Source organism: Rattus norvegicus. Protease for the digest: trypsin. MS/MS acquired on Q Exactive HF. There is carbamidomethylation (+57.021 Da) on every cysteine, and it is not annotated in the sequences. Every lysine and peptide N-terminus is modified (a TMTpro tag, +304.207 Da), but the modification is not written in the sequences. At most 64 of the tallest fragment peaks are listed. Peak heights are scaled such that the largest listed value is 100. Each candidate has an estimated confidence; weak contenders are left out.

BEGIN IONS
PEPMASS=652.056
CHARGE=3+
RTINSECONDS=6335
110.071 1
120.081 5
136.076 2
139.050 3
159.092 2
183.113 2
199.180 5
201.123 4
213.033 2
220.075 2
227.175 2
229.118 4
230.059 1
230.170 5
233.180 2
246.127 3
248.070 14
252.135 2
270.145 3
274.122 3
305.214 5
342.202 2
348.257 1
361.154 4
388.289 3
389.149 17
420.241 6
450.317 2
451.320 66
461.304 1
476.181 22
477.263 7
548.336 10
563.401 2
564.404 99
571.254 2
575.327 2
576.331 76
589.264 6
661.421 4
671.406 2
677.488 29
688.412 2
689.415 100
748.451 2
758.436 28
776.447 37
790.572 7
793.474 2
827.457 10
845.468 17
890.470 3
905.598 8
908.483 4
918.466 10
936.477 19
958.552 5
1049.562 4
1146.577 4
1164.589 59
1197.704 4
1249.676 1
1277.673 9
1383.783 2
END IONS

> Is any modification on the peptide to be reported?
Modifications to report: none.

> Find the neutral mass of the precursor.
1953.146 Da = 3 × (m/z − 1.00728).

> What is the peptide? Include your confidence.
DGVISCLDLILK [0.99]

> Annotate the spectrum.
451.320: y1
564.404: y2
677.488: y3
790.572: y4
905.598: y5
420.241: b1
477.263: b2
576.331: b3
689.415: b4
776.447: b5
936.477: b6
1049.562: b7
1164.589: b8
1277.673: b9
671.406: b4-H2O
758.436: b5-H2O
918.466: b6-H2O
1146.577: b8-H2O
548.336: a3
661.421: a4
748.451: a5
908.483: a6
1249.676: a9
183.113: internal IS-H2O
199.180: internal LI-CO
201.123: internal IS
220.075: internal SC-CO
227.175: internal LI
229.118: internal LD
230.059: internal SC-H2O
246.127: internal CL-CO
248.070: internal SC
274.122: internal CL
342.202: internal LDL
361.154: internal ISC
389.149: internal CLD
476.181: internal SCLD
305.214: cleaved tag

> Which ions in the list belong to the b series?
b1, b2, b3, b4, b5, b6, b7, b8 and b9.

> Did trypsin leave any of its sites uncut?
Count: 0.